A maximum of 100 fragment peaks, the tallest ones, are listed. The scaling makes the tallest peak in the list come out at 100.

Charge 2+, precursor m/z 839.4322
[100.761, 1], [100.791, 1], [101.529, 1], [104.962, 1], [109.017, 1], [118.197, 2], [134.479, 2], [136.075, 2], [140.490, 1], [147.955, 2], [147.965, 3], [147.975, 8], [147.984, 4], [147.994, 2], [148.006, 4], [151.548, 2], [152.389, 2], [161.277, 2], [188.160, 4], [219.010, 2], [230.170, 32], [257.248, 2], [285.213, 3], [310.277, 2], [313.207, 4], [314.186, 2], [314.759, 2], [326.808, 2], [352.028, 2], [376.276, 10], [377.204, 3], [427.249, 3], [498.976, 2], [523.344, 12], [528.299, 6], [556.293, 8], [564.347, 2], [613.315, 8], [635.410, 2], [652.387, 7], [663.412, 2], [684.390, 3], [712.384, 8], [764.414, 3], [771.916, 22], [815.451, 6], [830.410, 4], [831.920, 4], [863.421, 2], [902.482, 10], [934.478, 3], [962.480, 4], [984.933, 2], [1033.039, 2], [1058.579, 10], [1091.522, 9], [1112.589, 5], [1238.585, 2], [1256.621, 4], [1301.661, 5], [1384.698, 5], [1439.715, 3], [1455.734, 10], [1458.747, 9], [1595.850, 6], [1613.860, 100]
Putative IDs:
* [TMT6plex]-M[Oxidation]NEGVSYEFK[TMT6plex] 0.99
Mods: a TMT 6/10/11-plex tag on the N-terminus, oxidation on M1 and a TMT 6/10/11-plex tag on K10 | Precursor error: +0.8 ppm | Explained intensity: 35% | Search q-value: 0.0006 | Source protein: Signal induced proliferation associated 1 like 1 (SIPA1L1, A0A8I3N1R9) | Protein's organism: Canis lupus | Precursor neutral mass: 1676.850 Da | Residues whose order the peaks leave open: N2-E3, G4-V5
Fragment ions: 136.075: Imm-Y; 230.170: whole tag; 376.276: y1; 377.204: b1; 427.249: b2-CH4SO; 523.344: y2; 556.293: b3-CH4SO; 613.315: b4-CH4SO; 652.387: y3; 712.384: b5-CH4SO; 815.451: y4; 863.421: b6; 902.482: y5; 962.480: b7-CH4SO; 1058.579: y7; 1091.522: b8-CH4SO; 1238.585: b9-CH4SO; 1301.661: y9

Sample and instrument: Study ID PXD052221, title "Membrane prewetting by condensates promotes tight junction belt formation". Taxon: Canis lupus familiaris. Recorded for this sample: strain: MDCK-II. Digestion: trypsin. Which instrument? Orbitrap Fusion Lumos.